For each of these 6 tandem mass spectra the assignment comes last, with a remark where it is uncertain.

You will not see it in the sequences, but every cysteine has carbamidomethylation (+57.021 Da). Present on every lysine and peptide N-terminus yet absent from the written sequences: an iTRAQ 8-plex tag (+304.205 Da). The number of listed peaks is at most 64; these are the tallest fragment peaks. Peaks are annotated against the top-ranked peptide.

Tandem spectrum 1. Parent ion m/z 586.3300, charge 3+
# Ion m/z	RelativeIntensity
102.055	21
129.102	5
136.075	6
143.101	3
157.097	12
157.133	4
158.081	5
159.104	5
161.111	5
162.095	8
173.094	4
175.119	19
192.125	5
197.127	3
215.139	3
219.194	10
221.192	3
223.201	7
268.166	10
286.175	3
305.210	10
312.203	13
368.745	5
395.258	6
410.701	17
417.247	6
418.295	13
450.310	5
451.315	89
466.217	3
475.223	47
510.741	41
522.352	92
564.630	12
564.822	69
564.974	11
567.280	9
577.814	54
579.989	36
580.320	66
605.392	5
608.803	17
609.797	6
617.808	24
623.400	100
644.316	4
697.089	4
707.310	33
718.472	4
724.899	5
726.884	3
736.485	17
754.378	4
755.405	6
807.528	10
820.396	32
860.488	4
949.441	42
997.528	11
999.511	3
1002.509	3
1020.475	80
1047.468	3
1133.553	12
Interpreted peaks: 451.315 (y(1)), 522.352 (y(2)), 623.400 (y(3)), 312.203 (y(3)^2), 736.485 (y(4)), 368.745 (y(4)^2), 807.528 (y(5)), 707.310 (b(4)), 820.396 (b(5)), 949.441 (b(6)), 1020.475 (b(7)), 1133.553 (b(8)), 605.392 (y(3)-H2O), 718.472 (y(4)-H2O), 395.258 (y(5)-H2O^2), 579.989 (prec-H2O^3), 197.127 (internal LT-H2O), 215.139 (internal LT), 268.166 (internal ALT-H2O), 286.175 (internal ALT), 102.055 (Imm-E), 305.210 (tag ion), 580.320 (prec-H2O^3 isotope)
Sequence: DGDDLEALTAK at M+1
Posterior probability: 0.99
Close rivals: none
Elemental formula: C61[13C]14H126N18[15N]2O27; Matched intensity: 59%; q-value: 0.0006; Protein match: Molecular chaperone DnaK (PTTT1_LOCUS3338, A0A8J9T522); Order not fixed by the main ion series: D1-D4

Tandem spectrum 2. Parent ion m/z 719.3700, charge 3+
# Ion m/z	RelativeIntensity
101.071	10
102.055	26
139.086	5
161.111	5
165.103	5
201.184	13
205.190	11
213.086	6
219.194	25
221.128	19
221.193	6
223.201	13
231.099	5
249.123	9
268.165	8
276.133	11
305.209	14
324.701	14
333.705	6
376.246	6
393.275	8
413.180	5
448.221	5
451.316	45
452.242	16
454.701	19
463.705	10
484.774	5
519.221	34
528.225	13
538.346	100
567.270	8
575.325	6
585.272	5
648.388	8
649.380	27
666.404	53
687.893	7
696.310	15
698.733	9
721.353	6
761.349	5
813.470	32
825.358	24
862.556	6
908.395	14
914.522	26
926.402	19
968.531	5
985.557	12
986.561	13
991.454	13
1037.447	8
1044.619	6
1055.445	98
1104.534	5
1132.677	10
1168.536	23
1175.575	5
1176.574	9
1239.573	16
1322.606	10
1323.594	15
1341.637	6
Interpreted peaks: 451.316 (y(1)), 538.346 (y(2)), 666.404 (y(3)), 333.705 (y(3)^2), 813.470 (y(4)), 914.522 (y(5)), 985.557 (y(6)), 452.242 (b(1)), 567.270 (b(2)), 696.310 (b(3)), 825.358 (b(4)), 926.402 (b(5)), 1055.445 (b(6)), 1168.536 (b(7)), 1239.573 (b(8)), 648.388 (y(3)-H2O), 649.380 (y(3)-NH3), 324.701 (y(3)-H2O^2), 968.531 (y(6)-NH3), 484.774 (y(6)-NH3^2), 908.395 (b(5)-H2O), 1037.447 (b(6)-H2O), 1104.534 (b(7)-CH4SO), 1322.606 (b(9)-H2O), 221.128 (internal TF-CO), 249.123 (internal TF), 276.133 (internal FQ), 101.071 (Imm-Q), 102.055 (Imm-E), 305.209 (tag ion), 986.561 (y(6) isotope)
Sequence: M(+15.99)DEETELATFQSK at M+3
Posterior probability: 0.99
Close rivals: none
Elemental formula: C78[13C]14H149N21[15N]2O33S; Matched intensity: 69%; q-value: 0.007; Protein match: Uncharacterized protein (PTTT1_LOCUS22170, A0A8J9TCE8); Order not fixed by the main ion series: none

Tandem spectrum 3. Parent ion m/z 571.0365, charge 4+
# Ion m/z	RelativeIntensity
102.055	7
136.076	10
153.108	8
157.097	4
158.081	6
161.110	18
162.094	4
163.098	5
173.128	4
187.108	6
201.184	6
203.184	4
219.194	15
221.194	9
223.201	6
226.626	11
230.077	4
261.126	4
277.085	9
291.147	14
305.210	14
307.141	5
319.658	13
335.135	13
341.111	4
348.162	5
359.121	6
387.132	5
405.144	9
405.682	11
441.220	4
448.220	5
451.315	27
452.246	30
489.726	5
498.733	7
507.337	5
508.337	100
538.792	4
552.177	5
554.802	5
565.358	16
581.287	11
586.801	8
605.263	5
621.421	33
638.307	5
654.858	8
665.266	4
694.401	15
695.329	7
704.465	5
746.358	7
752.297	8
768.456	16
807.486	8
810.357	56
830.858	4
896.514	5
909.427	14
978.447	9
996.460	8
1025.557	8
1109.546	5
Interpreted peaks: 451.315 (y(1)), 508.337 (y(2)), 621.421 (y(3)), 586.801 (y(7)^2), 452.246 (b(1)), 581.287 (b(2)), 638.307 (b(3)), 695.329 (b(4)), 810.357 (b(5)), 909.427 (b(6)), 996.460 (b(7)), 1109.546 (b(8)), 746.358 (b(5)-CH4SO), 978.447 (b(7)-H2O), 187.108 (internal VS), 230.077 (internal GGD), 359.121 (internal EGGD), 552.177 (internal MEQM(+31.99)), 102.055 (Imm-E), 305.210 (tag ion)
Sequence: M(+15.99)EGGDVSLMEQM(+31.99)IGK
Posterior probability: 0.45
Close rivals: M(+15.99)EGGDVSLM(+31.99)EQMIGK, probability 0.45
Protein match: enoyl-CoA hydratase (PTTT1_LOCUS37933, A0A8J9SSE8)

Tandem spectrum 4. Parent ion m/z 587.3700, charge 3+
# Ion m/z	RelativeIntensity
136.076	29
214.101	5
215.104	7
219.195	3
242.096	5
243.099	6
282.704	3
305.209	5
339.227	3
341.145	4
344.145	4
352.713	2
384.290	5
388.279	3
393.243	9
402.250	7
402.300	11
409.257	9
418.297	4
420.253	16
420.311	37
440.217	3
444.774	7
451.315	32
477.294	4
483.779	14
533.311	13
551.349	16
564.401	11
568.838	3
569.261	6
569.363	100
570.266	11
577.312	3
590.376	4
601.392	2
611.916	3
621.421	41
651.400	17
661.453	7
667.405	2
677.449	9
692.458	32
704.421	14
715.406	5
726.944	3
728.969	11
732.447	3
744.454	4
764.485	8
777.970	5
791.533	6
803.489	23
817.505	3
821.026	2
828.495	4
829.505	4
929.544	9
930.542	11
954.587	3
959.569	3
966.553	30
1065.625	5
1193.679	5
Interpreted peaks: 451.315 (y(1)), 564.401 (y(2)), 282.704 (y(2)^2), 621.421 (y(3)), 692.458 (y(4)), 791.533 (y(5)), 954.587 (y(6)), 418.297 (b(1)), 732.447 (b(5)), 803.489 (b(6)), 966.553 (b(7)), 1065.625 (b(8)), 1193.679 (b(10)), 136.076 (Imm-Y), 305.209 (tag ion)
Sequence: LGLGSAYVAGLK at M+3
Posterior probability: 0.99
Close rivals: none
Elemental formula: C67[13C]14H137N19[15N]2O21; Matched intensity: 34%; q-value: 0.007; Protein match: Dolichol-phosphate mannosyltransferase subunit 1 (PTTT1_LOCUS54530, A0A8J9SJG5); Order not fixed by the main ion series: G2-S5

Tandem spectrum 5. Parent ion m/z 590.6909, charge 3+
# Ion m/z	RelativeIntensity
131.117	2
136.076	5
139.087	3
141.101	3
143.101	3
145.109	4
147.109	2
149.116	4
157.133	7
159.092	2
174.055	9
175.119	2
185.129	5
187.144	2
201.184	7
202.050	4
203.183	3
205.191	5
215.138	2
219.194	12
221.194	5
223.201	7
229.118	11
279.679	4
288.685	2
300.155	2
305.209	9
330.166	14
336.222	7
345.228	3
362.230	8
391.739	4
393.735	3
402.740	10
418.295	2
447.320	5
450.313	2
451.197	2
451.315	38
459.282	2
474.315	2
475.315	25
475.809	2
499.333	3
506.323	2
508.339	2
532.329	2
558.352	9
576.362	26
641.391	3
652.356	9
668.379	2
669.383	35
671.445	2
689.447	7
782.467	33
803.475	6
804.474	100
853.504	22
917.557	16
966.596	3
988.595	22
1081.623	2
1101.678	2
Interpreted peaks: 451.315 (y(1)), 669.383 (y(2)), 782.467 (y(3)), 391.739 (y(3)^2), 853.504 (y(4)), 966.596 (y(5)), 1081.623 (y(6)), 362.230 (b(1)), 475.315 (b(2)), 576.362 (b(3)), 689.447 (b(4)), 804.474 (b(5)), 917.557 (b(6)), 988.595 (b(7)), 1101.678 (b(8)), 652.356 (y(2)-NH3), 558.352 (b(3)-H2O), 671.445 (b(4)-H2O), 447.320 (a(2)), 157.133 (internal IA-CO), 185.129 (internal IA), 187.144 (internal IT-CO), 215.138 (internal IT), 229.118 (internal ID), 300.155 (internal DIA), 330.166 (internal TID), 159.092 (Imm-W), 305.209 (tag ion)
Sequence: GITIDIALW(+31.99)K
Posterior probability: 0.90
Close rivals: none
Elemental formula: C68[13C]14H136N18[15N]2O22; Error: -2.2 ppm; Matched intensity: 75%; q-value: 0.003; Protein match: Elongation factor 1 alpha (Q5EUA2); Order not fixed by the main ion series: none

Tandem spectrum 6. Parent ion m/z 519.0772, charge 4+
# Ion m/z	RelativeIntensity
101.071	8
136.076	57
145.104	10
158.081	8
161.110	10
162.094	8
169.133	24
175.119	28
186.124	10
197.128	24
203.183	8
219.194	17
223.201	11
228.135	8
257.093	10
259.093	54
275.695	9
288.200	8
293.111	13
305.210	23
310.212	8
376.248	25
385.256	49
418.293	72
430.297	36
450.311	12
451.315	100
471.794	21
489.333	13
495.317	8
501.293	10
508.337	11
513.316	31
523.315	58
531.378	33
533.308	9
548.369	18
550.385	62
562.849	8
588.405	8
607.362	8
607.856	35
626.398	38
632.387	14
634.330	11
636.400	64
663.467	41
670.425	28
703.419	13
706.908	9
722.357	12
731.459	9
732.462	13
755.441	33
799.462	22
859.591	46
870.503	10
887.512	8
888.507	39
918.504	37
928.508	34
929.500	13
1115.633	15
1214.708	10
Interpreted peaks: 451.315 (y(1)), 550.385 (y(2)), 275.695 (y(2)^2), 663.467 (y(3)), 859.591 (y(5)), 430.297 (y(5)^2), 418.293 (b(1)), 531.378 (b(2)), 588.405 (b(3)), 703.419 (b(4)), 888.507 (b(6)), 1115.633 (b(8)), 1214.708 (b(9)), 870.503 (b(6)-H2O), 310.212 (internal PVI), 101.071 (Imm-Q), 305.210 (tag ion)
Sequence: LLGN(+0.98)GQINVPVIVK
Posterior probability: 0.95
Close rivals: none
Elemental formula: C81[13C]14H165N23[15N]2O25; Error: -1.1 ppm; Matched intensity: 35%; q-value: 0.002; Protein match: Large ribosomal subunit protein uL15/eL18 domain-containing protein (PTTT1_LOCUS5168, A0A8J9WZ82); Order not fixed by the main ion series: G5-Q6, I7-N8, P10-V11

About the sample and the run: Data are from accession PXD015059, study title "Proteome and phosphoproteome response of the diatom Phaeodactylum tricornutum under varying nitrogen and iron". Organism of origin: Phaeodactylum tricornutum. The sample was digested using trypsin. Instrument | LTQ Orbitrap Velos.